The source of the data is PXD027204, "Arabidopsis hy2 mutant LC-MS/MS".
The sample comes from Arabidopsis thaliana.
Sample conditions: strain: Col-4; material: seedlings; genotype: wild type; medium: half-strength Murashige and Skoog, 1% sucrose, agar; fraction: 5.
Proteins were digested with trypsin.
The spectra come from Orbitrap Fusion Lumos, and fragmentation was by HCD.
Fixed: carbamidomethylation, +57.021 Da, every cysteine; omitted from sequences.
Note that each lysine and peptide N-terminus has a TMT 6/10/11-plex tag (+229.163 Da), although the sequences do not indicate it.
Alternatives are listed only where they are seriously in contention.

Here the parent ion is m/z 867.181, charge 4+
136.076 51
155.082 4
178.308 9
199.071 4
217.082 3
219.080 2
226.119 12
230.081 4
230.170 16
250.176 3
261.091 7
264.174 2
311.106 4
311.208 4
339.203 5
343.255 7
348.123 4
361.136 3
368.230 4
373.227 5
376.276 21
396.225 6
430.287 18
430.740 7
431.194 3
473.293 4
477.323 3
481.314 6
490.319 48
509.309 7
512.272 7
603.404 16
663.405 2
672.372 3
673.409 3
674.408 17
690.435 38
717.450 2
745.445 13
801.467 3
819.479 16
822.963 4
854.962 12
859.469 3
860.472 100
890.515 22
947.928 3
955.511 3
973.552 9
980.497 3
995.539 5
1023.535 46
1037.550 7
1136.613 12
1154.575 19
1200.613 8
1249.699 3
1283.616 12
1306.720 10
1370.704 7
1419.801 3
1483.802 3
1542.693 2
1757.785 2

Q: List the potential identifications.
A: LSPFADYMESGDTNPGALGLYM[Oxidation]AESLNK [very high, 99%]

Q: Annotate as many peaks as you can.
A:
860.47 → b6
136.08 → imm. Y
490.32 → y2
1023.54 → b7
690.44 → y4
890.52 → y6
376.28 → y1
1154.58 → b8
430.29 → b2
674.41 → b4
230.17 → whole tag
603.40 → y3
819.48 → y5
745.45 → b5
1283.62 → b9
226.12 → int. PGA
1136.61 → y8-CH4SO
854.96 → y14++
1306.72 → y10-CH4SO
973.55 → y7-CH4SO
1200.61 → y8
261.09 → int. ME
343.26 → b1
1037.55 → y7
509.31 → int. PGALGL
396.23 → int. PGALG
339.20 → int. PGAL
995.54 → a7
155.08 → int. PG
822.96 → y14-CH4SO++
348.12 → int. MES
473.29 → y2-NH3
199.07 → int. ES-H2O
311.11 → int. YM[Oxidation]
801.47 → y5-H2O
431.19 → int. PFAD
1419.80 → y11-CH4SO
673.41 → y4-NH3
1249.70 → y9-CH4SO
217.08 → int. ES
361.14 → int. SGDT
1483.80 → y11
1542.69 → b12
1757.79 → b14
219.08 → int. M[Oxidation]A
717.45 → a5

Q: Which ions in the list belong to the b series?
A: b1, b2, b4, b5, b6, b7, b8, b9, b12 and b14.

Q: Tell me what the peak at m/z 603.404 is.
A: The peak at m/z 603.404 belongs to y3, i.e. the last 3 residues (LNK), charge 1+.